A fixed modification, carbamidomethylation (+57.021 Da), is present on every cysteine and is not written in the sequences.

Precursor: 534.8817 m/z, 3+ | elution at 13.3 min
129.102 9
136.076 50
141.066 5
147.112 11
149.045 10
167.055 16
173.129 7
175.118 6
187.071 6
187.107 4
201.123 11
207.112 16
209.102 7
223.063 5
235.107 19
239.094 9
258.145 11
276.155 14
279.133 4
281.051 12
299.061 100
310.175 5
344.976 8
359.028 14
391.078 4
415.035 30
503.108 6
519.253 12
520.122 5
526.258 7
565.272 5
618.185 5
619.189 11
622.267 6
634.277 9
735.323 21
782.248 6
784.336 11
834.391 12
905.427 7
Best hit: AHGAEVYVTSGSDEK with an iron(III) ion in place of three protons (+52.911 Da) (unlocalised)
P(correct): 40%
Observed mass: 1601.623 Da
Fragment matches:
147.112,y1
276.155,y2
622.267,y6
209.102,b2
618.185,b6
129.102,y1-H2O
258.145,y2-H2O
136.076,Y immonium

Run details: Protease used: trypsin. Instrument: Q Exactive (fragmentation by HCD).